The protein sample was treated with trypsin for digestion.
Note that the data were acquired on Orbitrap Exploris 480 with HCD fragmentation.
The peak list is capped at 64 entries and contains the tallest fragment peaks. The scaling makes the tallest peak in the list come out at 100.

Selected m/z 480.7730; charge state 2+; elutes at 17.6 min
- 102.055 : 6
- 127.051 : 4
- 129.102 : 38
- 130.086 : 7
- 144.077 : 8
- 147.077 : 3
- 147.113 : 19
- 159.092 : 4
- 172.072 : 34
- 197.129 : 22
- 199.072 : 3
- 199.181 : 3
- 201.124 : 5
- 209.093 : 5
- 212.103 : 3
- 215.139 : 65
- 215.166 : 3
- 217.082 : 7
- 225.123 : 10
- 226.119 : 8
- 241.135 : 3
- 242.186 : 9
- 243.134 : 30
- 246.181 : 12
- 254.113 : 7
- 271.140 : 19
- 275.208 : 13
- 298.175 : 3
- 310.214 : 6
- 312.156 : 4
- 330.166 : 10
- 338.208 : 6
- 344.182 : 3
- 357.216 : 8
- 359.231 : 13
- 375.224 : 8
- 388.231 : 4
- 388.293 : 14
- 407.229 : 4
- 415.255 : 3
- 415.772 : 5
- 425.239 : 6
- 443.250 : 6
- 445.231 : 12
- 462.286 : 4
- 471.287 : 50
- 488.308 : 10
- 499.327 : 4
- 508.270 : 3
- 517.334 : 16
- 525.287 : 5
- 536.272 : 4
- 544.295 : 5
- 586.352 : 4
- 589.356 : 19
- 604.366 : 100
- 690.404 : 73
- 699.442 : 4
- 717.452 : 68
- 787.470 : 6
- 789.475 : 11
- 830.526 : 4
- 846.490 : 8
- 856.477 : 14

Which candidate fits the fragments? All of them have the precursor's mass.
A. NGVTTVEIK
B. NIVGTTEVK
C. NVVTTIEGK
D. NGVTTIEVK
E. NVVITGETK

D. b and y ions matched: 8 for A, 4 for B, 2 for C, 10 for D and 2 for E.

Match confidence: near certain
Explained peaks:
* 147.113 = y1 +K
* 246.181 = y2 +V
* 375.224 = y3 +E
* 488.308 = y4 +I
* 589.356 = y5 +T
* 690.404 = y6 +T
* 789.475 = y7 +V
* 846.490 = y8 +G
* 172.072 = b2 +NG
* 271.140 = b3 +V
* 129.102 = y1-H2O
* 130.086 = y1-NH3
* 357.216 = y3-H2O
* 254.113 = b3-NH3
* 144.077 = a2
* 344.182 = int(TIE)
* 415.255 = int(VTTI)
* 445.231 = int(TTIE)
* 102.055 = immonium E
Another precursor seems to contribute: ELISELKK/2 at m/z 480.29, with b2 243.134, y2 275.208, y3 388.293, b4 443.250, y4 517.334, y5 604.366, y6 717.452